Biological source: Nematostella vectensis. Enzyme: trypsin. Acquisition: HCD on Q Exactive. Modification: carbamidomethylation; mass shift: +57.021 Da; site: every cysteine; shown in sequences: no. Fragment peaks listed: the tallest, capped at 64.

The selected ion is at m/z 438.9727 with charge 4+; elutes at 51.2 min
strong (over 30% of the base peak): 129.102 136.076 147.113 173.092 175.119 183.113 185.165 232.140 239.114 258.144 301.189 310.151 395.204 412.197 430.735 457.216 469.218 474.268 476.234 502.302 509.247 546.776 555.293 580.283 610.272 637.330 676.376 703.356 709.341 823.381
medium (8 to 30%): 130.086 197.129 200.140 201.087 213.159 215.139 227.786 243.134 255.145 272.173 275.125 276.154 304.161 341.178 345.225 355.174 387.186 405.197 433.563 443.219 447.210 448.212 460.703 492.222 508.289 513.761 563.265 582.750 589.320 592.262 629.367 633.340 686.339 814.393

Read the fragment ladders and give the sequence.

The precursor sits at m/z 438.9727 with charge 4+, so the neutral mass is 1751.862 Da.

y series, C-terminal end first, starting from the mass of water plus a proton (19.018):
y1 147.113: +128.095 = K
y2 276.154: +129.041 = E
y3 405.197: +129.043 = E
y4 476.234: +71.037 = A
y5 589.320: +113.086 = L/I
y6 703.356: +114.036 = N
The whole peptide (MH+) lies 1049.51 above the last y ion, matching a gap of unknown composition

Here is the b series, read from the N-terminus and starting from a proton (1.007):
b2 275.125: +274.118 = possibly H + H
b4 447.210: +172.085 = possibly A + T (order not shown)
b5 610.272: +163.062 = Y
b6 709.341: +99.069 = V
b7 823.381: +114.040 = N

Given the precursor mass, the b ion at 823.381 and the y ion at 703.356 break bonds that are 227.14 apart: possibly A + R, or L/I + N, or Q + V (order not shown)

The steps fix (274.118 Da)(172.085 Da)YVN(227.14 Da)NLAEEK, where a mass stands for residues that they leave open. L stands for leucine or isoleucine, which have the same mass.

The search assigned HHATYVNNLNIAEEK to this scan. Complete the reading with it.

274.118 = HH (calculated 274.118)
172.085 = AT (calculated 172.085)
227.14 = NL (calculated 227.127)
Its calculated mass is 1751.859 Da, and the precursor gives 1751.862.

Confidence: near certain, 99%
Fragment annotation: 136.076 -> Y immonium, 129.102 -> y1-H2O, 476.234 -> y4, 412.197 -> b7++, 610.272 -> b5, 703.356 -> y6, 709.341 -> b6, 310.151 -> int HAT, 823.381 -> b7, 258.144 -> y2-H2O, 469.218 -> b8++, 147.113 -> y1, 387.186 -> y3-H2O, 276.154 -> y2, 589.320 -> y5, 275.125 -> b2, 513.761 -> y9-H2O++, 460.703 -> b8-NH3++, 686.339 -> y6-NH3, 130.086 -> y1-NH3, 447.210 -> b4, 592.262 -> b5-H2O, 405.197 -> y3, 355.174 -> b6++